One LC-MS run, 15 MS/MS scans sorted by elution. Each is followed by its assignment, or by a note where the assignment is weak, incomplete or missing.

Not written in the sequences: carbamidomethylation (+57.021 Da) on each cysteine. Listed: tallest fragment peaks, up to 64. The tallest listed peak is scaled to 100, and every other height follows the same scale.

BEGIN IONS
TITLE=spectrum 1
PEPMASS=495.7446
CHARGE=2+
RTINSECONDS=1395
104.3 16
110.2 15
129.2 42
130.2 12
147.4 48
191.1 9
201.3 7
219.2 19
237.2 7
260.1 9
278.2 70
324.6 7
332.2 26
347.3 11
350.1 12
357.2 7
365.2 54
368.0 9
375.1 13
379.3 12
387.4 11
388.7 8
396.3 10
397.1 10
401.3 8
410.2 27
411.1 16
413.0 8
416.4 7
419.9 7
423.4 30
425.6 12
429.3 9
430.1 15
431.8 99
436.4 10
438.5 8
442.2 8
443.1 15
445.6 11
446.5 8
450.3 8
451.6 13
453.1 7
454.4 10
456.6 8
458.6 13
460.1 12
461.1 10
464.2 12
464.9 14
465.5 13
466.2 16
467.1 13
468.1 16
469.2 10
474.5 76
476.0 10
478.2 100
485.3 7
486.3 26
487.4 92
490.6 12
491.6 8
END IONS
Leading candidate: none found

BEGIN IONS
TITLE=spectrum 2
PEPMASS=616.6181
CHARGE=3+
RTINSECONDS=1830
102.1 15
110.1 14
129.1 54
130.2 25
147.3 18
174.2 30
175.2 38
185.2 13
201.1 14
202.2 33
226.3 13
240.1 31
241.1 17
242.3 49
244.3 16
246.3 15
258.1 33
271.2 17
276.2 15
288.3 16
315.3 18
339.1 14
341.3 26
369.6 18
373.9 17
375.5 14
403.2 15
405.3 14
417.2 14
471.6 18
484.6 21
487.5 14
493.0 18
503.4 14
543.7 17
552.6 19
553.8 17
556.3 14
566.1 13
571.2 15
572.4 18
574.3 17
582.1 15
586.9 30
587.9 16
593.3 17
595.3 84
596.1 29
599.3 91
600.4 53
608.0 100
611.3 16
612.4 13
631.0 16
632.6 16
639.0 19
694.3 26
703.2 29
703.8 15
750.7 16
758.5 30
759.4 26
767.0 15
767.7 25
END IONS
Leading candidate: NSLQEQQEEEEEARK isolated at M+1, medium, 65%; NSLQEQ[+0.9840]QEEEEEARK, very low, 15%
Assigned peaks, assuming the first:
ion	m/z
y1-H2O	129.1
y1	147.3
a2	174.2
b2	202.2
b3	315.3
y4	503.4
b5	572.4
y9++	574.3
b10-H2O++	599.3
b10++	608.0
y12++	767.0

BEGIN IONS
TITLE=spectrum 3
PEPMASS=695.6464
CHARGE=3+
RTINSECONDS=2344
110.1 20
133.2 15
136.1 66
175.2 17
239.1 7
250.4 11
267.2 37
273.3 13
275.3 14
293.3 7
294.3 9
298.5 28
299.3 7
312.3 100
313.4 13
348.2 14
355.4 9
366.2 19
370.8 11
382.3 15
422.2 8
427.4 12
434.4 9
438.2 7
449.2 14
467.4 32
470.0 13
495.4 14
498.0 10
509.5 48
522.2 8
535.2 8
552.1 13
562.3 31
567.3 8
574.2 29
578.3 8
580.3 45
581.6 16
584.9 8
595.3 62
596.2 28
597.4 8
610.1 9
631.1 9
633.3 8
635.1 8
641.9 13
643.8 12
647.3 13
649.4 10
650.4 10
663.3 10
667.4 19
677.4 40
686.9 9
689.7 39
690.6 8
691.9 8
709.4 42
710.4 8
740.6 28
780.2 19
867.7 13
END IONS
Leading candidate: HEVTICNYEASANPADHR isolated at M+1, medium, 80%; HEVTICN[+0.9840]YEASANPADHR, very low, 5%
The extra dalton could be deamidation or an isotope peak.
Assigned peaks, assuming the first:
ion	m/z
immonium H	110.1
immonium Y	136.1
y1	175.2
a2	239.1
b2	267.2
y2-H2O	294.3
y5++	298.5
y2	312.3
b3-H2O	348.2
y6++	355.4
b3	366.2
b6++	370.8
y3	427.4
y8++	434.4
b4-H2O or y12+++	449.2
b4	467.4
y9++	470.0
b8++	509.5
b5-H2O	562.3
y5-NH3	578.3
b5	580.3
y5	595.3
y5 iso1	596.2
p-H2O+++	689.7
y6	709.4
y6 iso1	710.4
b6	740.6
y8	867.7

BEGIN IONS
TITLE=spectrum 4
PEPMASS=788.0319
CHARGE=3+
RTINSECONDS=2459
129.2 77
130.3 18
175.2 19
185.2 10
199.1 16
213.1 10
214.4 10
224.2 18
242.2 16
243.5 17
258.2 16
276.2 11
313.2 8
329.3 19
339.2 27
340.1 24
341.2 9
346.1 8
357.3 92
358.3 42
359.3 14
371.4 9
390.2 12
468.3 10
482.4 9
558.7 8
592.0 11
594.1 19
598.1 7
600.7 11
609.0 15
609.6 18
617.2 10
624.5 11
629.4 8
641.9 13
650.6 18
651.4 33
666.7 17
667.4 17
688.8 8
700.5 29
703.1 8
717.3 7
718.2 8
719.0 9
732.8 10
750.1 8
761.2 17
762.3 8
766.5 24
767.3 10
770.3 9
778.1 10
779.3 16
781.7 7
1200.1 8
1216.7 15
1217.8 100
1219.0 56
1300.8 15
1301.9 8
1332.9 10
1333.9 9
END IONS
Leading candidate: no peptide assigned

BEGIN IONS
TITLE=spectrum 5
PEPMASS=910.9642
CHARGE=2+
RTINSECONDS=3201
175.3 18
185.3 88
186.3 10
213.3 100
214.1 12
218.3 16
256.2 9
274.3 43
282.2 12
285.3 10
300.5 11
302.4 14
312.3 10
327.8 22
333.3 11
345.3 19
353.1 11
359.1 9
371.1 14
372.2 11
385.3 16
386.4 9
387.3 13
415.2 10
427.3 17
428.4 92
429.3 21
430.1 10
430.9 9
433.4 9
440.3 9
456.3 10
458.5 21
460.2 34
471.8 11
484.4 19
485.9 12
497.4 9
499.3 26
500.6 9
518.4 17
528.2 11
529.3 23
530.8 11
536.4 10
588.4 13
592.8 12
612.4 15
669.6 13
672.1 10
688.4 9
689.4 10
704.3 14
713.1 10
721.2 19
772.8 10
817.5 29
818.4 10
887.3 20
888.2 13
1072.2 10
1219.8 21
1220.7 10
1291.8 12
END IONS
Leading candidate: VLVDSSFGQPTTQGEVR isolated at M+1, fairly high, 90%
Chemical formula: C78H126N22O28
Theoretical neutral mass: 1818.9112 Da
Explained intensity: 34%
Bond coverage: 9 of 16
Assigned peaks:
ion	m/z
y1	175.3
a2	185.3
b2	213.3
y2-H2O	256.2
y2	274.3
b3	312.3
y3-H2O	385.3
b4	427.3
y4	460.2
y5	588.4
y6	689.4
y11	1219.8
y11 iso1	1220.7

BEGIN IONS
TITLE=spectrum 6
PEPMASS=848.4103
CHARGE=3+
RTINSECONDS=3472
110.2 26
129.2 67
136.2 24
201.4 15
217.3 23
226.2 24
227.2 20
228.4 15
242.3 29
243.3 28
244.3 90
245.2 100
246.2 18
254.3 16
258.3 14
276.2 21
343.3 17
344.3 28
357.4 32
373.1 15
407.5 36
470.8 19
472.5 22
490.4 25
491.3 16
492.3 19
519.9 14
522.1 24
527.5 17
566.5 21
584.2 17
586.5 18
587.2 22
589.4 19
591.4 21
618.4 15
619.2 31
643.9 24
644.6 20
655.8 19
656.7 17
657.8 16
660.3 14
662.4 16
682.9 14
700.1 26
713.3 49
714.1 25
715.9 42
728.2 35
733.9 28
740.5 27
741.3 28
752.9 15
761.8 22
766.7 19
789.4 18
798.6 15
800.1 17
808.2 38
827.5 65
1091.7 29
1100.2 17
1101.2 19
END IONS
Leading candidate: DEVQNEGTAAESDSPLKEDGLLPK isolated at M+1, medium, 75%; DEVQN[+0.9840]EGTAAESDSPLKEDGLLPK, very low, 10%
The extra dalton could be deamidation or an isotope peak.
Assigned peaks, assuming the first:
ion	m/z
y1-H2O	129.2
y2-H2O	226.2
y2	244.3
b2	245.2
b3	344.3
y3	357.4
y5	527.5
b5	586.5
y17+++	591.4
y13++	700.1
y15++	800.1
y21++	1100.2

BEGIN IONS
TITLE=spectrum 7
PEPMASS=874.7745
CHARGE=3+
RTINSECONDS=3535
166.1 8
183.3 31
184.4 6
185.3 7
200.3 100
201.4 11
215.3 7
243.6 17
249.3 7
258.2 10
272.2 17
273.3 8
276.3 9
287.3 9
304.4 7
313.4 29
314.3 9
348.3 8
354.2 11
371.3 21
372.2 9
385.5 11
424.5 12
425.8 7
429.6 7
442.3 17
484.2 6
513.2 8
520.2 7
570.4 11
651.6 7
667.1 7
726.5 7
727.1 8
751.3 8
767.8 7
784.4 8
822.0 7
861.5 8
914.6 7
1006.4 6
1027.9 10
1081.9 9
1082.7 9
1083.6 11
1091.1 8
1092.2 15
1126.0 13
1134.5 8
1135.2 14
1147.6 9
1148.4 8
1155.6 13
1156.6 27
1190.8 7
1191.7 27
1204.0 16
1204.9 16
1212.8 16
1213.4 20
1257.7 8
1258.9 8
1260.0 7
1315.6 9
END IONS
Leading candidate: AQLEQLTTK[+43.0058]DHGPVFGPCSQLPR, fairly high, 85%
Chemical formula: C113H180N34O36S
Theoretical neutral mass: 2621.3020 Da
Precursor error: -0.1 ppm
Explained intensity: 36%
Bond coverage: 11 of 22
Assigned peaks:
ion	m/z
b2-NH3	183.3
b2	200.3
y2	272.2
b3	313.4
y3	385.5
y7++	429.6
b4	442.3
y4	513.2
b5	570.4
y13++	726.5
y8	914.6
y19++	1091.1
y20++	1155.6
y11	1257.7
y11 iso1	1258.9

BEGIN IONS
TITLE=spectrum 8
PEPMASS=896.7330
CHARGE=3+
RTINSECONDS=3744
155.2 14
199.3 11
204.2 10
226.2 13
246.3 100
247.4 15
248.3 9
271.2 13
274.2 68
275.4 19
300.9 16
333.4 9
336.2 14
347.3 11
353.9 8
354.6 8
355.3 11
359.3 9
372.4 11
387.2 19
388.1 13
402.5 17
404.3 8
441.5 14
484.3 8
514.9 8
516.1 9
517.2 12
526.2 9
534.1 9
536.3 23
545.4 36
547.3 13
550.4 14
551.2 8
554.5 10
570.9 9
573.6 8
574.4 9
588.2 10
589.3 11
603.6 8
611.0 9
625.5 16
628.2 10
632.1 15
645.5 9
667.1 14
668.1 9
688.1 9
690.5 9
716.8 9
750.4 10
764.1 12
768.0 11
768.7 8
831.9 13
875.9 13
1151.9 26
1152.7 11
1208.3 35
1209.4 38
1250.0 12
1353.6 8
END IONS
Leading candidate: unidentified

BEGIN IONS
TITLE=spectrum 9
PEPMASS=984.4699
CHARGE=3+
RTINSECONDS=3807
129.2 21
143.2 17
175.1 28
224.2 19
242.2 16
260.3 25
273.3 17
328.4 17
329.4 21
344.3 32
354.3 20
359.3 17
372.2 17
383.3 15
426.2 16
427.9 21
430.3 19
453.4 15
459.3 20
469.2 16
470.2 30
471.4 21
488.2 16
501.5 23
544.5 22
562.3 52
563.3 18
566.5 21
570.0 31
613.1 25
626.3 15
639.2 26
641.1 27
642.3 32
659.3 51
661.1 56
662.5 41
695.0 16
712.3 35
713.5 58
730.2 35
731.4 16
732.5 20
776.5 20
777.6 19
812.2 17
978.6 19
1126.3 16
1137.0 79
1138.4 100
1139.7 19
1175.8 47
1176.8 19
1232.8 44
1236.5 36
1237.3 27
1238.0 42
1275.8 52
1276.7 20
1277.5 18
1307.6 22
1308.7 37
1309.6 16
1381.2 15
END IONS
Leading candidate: EEVTMQGMPQEPVNIEDGDNYSKVIK isolated at M+1, very low, 25%
Assigned peaks:
ion	m/z
y2-H2O	242.2
y2	260.3
y3	359.3
y7++	426.2
b4	459.3
b10++	566.5
y10++	570.0
y10	1138.4
b22++	1232.8

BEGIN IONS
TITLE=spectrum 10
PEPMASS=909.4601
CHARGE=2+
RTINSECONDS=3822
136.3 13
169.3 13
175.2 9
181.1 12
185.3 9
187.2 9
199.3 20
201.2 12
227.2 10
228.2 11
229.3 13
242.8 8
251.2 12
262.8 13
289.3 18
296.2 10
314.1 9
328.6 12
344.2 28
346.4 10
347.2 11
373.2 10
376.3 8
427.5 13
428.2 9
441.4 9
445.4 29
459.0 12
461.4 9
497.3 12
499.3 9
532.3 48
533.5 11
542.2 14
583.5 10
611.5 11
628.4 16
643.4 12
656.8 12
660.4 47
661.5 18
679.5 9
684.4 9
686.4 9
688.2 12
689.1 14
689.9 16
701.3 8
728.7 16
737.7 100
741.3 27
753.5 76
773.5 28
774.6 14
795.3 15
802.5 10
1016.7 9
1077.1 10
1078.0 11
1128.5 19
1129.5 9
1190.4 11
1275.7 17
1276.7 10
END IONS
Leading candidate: VEDPTFLN[+0.9840]QLQSGVNR, low, 45%; VEDPTFLNQ[+0.9840]LQSGVNR, very low, 20%; VEDPTFLNQLQSGVNR isolated at M+1, very low, 20%; VEDPTFLNQLQ[+0.9840]SGVNR, very low, 10%
Assigned peaks, assuming the first:
ion	m/z
y1	175.2
a2	201.2
b2	229.3
y2	289.3
b3	344.2
b4	441.4
y4	445.4
y5	532.3
b5	542.2
y6-NH3	643.4
y6	660.4
y6 iso1	661.5
y13++	737.7
y7	773.5
y7 iso1	774.6
b7	802.5
y9	1016.7

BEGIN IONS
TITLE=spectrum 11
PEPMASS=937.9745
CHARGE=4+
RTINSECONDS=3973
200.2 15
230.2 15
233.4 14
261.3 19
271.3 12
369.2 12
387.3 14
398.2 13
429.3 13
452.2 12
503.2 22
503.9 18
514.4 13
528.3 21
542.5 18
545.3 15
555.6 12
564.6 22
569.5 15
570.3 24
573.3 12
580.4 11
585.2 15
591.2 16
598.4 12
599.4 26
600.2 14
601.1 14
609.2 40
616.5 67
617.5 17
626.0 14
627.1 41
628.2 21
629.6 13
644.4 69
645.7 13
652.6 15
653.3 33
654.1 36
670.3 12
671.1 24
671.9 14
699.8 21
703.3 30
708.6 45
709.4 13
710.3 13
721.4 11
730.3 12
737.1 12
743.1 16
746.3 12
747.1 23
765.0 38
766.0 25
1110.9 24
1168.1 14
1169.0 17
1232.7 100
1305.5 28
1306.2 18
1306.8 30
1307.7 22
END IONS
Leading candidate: no confident match

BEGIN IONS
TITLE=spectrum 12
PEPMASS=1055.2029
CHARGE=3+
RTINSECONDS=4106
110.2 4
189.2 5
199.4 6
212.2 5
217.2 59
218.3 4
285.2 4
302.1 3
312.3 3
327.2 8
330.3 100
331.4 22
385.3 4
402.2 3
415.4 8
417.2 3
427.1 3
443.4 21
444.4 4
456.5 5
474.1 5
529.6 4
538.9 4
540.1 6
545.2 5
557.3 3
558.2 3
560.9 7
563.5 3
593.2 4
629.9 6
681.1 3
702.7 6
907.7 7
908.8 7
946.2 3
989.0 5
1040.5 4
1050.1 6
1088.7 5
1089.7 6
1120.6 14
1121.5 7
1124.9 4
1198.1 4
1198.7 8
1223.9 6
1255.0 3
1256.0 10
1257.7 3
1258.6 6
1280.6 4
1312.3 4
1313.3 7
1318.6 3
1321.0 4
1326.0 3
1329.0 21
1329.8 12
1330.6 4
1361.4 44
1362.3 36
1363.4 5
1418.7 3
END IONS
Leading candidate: SELLPNDM[+15.9949]ASLGTTALQFHPAGPLQTPSPR isolated at M+1, medium, 65%; SELLPNDM[+15.9949]ASLGTTALQ[+0.9840]FHPAGPLQTPSPR, very low, 15%
Assigned peaks, assuming the first:
ion	m/z
immonium H	110.2
a2	189.2
b2	217.2
b3-H2O	312.3
b3	330.3
a4	415.4
b4	443.4
b4 iso1	444.4
y4	456.5
y5	557.3
y21++	1088.7
y11	1120.6
y11 iso1	1121.5
y12	1257.7
y25++	1312.3

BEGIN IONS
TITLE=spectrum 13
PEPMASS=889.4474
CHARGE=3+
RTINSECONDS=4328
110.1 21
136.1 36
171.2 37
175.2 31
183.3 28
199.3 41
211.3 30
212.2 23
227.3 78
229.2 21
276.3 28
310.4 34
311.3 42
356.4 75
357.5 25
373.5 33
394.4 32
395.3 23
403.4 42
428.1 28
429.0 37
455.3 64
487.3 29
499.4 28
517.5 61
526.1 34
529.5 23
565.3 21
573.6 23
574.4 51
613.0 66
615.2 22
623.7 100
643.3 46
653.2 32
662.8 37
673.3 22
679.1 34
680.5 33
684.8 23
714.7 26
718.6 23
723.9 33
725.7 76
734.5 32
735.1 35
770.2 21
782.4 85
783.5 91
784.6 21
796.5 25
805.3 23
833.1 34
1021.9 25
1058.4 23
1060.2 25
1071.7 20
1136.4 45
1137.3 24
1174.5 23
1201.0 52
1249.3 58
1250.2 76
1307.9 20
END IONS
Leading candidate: HNPGGPSSAMPLVLSYFQGPEAGPVR isolated at M+1, medium, 70%; HN[+0.9840]PGGPSSAMPLVLSYFQGPEAGPVR, very low, 15%
The extra dalton could be deamidation or an isotope peak.
Assigned peaks, assuming the first:
ion	m/z
immonium H	110.1
immonium Y	136.1
y1 or b3++	175.2
b9++	403.4
y4	428.1
y5	499.4
b11++	517.5
y10++	529.5
b13++	623.7
b15-H2O++ or b15-NH3++	714.7
y7	725.7
b8	734.5
y8	782.4
b9	805.3

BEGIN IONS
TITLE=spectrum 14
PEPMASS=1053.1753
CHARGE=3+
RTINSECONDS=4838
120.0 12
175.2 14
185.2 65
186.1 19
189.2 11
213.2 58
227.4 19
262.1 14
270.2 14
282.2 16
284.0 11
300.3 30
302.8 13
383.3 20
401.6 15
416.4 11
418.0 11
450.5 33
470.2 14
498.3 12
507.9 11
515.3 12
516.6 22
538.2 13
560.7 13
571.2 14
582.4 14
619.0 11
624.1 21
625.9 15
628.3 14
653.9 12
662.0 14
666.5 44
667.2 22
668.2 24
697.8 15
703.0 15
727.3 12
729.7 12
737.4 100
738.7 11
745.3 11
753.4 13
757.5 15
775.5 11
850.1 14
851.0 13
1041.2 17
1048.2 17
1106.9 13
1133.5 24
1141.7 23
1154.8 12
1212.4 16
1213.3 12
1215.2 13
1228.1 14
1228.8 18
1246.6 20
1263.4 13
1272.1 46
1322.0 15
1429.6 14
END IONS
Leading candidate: VLSTNTSDN[+0.9840]IGGAHFTDTLAQYLASEFQR, low, 60%; VLSTN[+0.9840]TSDNIGGAHFTDTLAQYLASEFQR, very low, 10%
The site of the modification is ambiguous.
Assigned peaks, assuming the first:
ion	m/z
immonium F	120.0
y1	175.2
a2	185.2
b2	213.2
b3-H2O	282.2
b3	300.3
b4-H2O	383.3
y3	450.5
b5	515.3
y5	666.5
y6	737.4
y9	1141.7
b22++	1154.8
y22++	1228.1
b24++	1246.6
y26++	1429.6

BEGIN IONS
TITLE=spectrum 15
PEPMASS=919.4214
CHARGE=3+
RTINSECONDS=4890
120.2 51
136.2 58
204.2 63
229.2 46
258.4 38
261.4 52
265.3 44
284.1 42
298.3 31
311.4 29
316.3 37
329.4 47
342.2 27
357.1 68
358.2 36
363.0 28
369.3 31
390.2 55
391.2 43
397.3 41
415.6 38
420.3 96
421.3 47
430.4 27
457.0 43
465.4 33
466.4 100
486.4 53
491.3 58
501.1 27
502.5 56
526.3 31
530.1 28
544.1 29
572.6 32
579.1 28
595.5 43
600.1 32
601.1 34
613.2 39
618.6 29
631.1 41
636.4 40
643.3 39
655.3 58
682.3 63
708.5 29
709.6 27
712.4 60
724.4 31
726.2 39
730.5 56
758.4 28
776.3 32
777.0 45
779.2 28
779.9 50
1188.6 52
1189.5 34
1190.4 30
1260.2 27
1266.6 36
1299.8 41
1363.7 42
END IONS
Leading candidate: LDSVESVLPYEYTAFDFCQASEGK isolated at M+1, fairly high, 90%
Chemical formula: C123H179N27O43S
Theoretical neutral mass: 2754.2371 Da
Explained intensity: 25%
Bond coverage: 7 of 23
Assigned peaks:
ion	m/z
immonium F	120.2
immonium Y	136.2
y2	204.2
b2	229.2
b3	316.3
b4-H2O	397.3
y4	420.3
y5	491.3
b5-H2O	526.3
b7-H2O	712.4
b7	730.5
y10	1188.6
y10 iso1	1189.5

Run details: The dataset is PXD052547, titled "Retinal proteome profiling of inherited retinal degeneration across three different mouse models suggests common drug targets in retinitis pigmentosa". Derived from Mus musculus. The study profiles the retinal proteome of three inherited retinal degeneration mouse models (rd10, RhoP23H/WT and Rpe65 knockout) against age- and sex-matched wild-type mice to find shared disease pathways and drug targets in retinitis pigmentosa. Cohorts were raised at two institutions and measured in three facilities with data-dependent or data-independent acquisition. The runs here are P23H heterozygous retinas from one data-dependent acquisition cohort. Conditions of this sample: material: retina; genotype: RhoP23H/WT heterozygous; health: retinitis pigmentosa model (autosomal dominant). The sample was digested using trypsin. Spectra were recorded on Orbitrap Fusion Lumos using HCD fragmentation. The fragment scans are low resolution (about ±0.5 m/z).